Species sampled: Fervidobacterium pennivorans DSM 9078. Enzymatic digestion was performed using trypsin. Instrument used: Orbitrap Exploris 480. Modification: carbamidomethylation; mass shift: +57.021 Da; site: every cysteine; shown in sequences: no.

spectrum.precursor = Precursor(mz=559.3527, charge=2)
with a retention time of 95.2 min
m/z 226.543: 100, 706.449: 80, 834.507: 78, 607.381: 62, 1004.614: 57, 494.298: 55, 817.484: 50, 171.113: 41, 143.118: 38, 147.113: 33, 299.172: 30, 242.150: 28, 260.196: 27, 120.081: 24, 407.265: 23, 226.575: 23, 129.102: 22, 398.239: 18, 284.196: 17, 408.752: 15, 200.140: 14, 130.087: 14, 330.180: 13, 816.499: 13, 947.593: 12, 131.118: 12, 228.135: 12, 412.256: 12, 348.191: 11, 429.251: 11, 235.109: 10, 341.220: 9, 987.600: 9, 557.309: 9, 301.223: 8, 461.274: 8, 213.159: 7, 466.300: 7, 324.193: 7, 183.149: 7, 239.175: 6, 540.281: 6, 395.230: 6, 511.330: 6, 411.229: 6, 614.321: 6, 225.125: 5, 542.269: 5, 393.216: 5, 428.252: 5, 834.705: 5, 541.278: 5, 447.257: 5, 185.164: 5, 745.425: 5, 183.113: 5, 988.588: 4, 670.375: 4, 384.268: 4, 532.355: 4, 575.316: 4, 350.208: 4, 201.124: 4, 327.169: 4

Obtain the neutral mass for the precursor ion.
(m/z − 1.00728) × 2 = 1116.691 Da.

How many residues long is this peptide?
A total of 10 residues.

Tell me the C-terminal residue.
It is lysine (K).

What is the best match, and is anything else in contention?
LGIQVLSFLK
ID confidence: very strong

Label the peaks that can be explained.
147.11 [y1]; 260.20 [y2]; 407.27 [y3]; 494.30 [y4]; 607.38 [y5]; 706.45 [y6]; 834.51 [y7]; 947.59 [y8]; 1004.61 [y9]; 171.11 [b2]; 284.20 [b3]; 412.26 [b4]; 129.10 [y1-H2O]; 130.09 [y1-NH3]; 816.50 [y7-H2O]; 817.48 [y7-NH3]; 408.75 [y7-H2O++]; 395.23 [b4-NH3]; 143.12 [a2]; 183.11 [internal-LS-H2O]; 185.16 [internal-VL-CO]; 200.14 [internal-QV-CO]; 201.12 [internal-LS]; 213.16 [internal-VL]; 228.14 [internal-QV]; 235.11 [internal-SF]; 242.15 [internal-IQ]; 299.17 [internal-GIQ]; 330.18 [internal-LSF-H2O]; 341.22 [internal-IQV]; 348.19 [internal-LSF]; 398.24 [internal-GIQV]; 428.25 [internal-QVLS]; 447.26 [internal-VLSF]; 461.27 [internal-LSFL]; 120.08 [imm F]

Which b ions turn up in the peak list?
b2, b3 and b4.

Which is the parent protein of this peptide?
N-acetyl-beta-hexosaminidase (Ferpe_0259, H9UA62), residues 550 to 559.

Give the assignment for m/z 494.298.
The peak at m/z 494.298 is the ion y4, which here means the last 4 residues (SFLK), charge 1+.

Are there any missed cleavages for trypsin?
None were missed.